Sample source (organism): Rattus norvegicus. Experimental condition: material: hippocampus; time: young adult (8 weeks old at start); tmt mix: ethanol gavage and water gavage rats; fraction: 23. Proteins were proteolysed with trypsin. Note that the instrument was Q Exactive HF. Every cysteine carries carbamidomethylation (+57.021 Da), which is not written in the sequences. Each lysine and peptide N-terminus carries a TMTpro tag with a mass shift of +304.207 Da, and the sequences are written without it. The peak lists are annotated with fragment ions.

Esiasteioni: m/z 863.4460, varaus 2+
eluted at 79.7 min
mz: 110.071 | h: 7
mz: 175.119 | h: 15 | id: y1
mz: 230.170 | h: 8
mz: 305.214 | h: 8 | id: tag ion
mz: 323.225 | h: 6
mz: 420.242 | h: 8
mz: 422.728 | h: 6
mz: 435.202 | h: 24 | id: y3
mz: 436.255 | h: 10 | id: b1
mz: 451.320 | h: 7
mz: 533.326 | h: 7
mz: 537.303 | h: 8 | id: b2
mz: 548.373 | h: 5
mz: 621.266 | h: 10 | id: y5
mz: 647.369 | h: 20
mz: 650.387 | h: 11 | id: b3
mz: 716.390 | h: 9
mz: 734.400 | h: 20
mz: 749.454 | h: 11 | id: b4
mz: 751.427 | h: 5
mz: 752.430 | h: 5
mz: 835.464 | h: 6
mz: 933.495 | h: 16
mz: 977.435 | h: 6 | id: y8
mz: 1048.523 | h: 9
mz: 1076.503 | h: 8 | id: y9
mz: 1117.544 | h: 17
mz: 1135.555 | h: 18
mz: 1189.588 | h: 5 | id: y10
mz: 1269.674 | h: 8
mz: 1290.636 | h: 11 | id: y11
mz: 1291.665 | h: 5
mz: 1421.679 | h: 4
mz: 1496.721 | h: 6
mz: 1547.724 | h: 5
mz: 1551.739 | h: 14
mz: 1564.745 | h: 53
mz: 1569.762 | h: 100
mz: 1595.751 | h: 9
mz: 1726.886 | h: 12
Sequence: MTIVNLEADMER
Match probability: 0.99
Molecular formula: C66[13C]7H125N17[15N]2O24S2; Error: +0.7 ppm; Bonds covered: 7 of 11; From protein: Kinesin-like protein KIF21B (Kif21b, F1M5N7); Position in protein: 927-938; Protein's organism: Rattus norvegicus; Order not fixed by the main ion series: N5-E7, A8-D9, M10-E11